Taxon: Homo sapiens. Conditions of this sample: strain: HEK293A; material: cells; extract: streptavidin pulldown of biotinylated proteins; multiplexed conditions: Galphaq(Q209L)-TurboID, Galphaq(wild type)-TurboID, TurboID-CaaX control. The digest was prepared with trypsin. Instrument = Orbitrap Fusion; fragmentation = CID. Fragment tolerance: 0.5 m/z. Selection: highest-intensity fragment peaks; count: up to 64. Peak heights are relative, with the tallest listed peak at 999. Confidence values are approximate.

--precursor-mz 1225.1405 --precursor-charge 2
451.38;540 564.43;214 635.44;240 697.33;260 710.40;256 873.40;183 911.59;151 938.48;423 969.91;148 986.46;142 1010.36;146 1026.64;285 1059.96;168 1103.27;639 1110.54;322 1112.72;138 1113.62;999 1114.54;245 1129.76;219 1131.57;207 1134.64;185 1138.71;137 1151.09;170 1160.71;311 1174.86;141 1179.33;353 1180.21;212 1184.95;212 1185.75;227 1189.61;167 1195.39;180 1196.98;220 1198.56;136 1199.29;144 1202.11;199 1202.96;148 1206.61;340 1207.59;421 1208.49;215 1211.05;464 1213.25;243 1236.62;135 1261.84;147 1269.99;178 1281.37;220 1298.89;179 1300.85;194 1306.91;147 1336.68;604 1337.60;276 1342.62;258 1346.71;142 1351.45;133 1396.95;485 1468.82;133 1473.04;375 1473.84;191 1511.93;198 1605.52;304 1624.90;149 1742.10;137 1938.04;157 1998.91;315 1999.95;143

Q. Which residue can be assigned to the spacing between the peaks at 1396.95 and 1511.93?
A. Subtraction gives 114.98, which matches the residue mass of aspartate (D) (115.03).

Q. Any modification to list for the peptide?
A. Yes, as follows: acetylation on the N-terminus and a TMTpro tag on K20.

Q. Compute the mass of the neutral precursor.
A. First m/z − 1.00728, then × 2: 2448.266 Da.

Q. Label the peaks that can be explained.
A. 451.38: y1 | 564.43: y2 | 635.44: y3 | 911.59: y5 | 1026.64: y6 | 1113.62: y7 | 1396.95: y10 | 1511.93: y11 | 1624.90: y12 | 1938.04: y15 | 1103.27: y18(2+) | 1160.71: y19(2+) | 697.33: b7 | 938.48: b9 | 1110.54: b11 | 1336.68: b13 | 1998.91: b19 | 1206.61: b12-NH3 | 1114.54: y7 isotope | 1337.60: b13 isotope | 1999.95: b19 isotope

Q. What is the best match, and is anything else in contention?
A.
1) (ac)-SDPAVNAQLDGIISDFEALK(tmtpro) - 99%

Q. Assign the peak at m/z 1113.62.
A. It is y7 at m/z 1113.62: the last 7 residues (SDFEALK), charge 1+.

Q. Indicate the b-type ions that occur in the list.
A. b7, b9, b11, b13 and b19.

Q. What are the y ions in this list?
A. y1, y2, y3, y5, y6, y7, y10, y11, y12, y15, y18 and y19.

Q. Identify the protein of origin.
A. Isoform 5 of Septin-9 (SEPTIN9, Q9UHD8-5), residues 2 to 21.